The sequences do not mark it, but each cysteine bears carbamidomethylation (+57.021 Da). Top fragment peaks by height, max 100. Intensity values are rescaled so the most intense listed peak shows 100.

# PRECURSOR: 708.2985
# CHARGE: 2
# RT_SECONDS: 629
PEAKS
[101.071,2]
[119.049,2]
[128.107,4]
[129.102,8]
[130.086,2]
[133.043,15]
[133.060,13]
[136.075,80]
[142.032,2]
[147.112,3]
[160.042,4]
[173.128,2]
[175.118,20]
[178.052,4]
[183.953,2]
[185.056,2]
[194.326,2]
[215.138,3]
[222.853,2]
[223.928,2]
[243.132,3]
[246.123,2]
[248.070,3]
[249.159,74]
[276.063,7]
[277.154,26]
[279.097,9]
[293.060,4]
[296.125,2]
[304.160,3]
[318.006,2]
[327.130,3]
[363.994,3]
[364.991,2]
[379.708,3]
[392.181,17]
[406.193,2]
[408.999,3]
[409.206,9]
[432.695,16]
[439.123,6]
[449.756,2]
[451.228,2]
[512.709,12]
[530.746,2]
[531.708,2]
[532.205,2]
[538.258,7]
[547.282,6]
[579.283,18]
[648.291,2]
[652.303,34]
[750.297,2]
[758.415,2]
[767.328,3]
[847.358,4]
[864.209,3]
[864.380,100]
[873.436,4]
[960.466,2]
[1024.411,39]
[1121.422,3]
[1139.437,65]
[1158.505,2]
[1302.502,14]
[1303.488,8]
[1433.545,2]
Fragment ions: {"y7": 864.380, "immonium Y": 136.075, "a2": 249.159, "y9": 1139.437, "y8": 1024.411, "y5": 652.303, "b2": 277.154, "y1": 175.118, "b3": 392.181, "y7++": 432.695, "immonium C(cam)": 133.043, "y10": 1302.502, "y8++": 512.709, "internal YD": 279.097, "internal DC": 276.063, "y4": 538.258, "y7-NH3": 847.358, "internal DC-CO": 248.070, "y9-H2O": 1121.422, "internal PDN": 327.130, "y2": 304.160, "y6": 767.328, "y6-NH3": 750.297, "y3": 451.228}
Peptide call: IYDCPDNSFER
Estimated probability: 0.99
Modifications: only the fixed ones; Chemical formula: C60H86N16O22S; Monoisotopic mass: 1414.5823 Da; Cleavages seen: 10 of 10; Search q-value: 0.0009; Specificity: one end was not made by the enzyme; Order not shown by the fragments: none

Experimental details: Organisms in this study: Dictyostelium discoideum and Salmonella enterica subsp. enterica serovar Typhimurium str. 14028S. Sample details: fraction: gel slice 1. The sample was digested using trypsin. Instrument used: Q Exactive. Fragmentation used: HCD.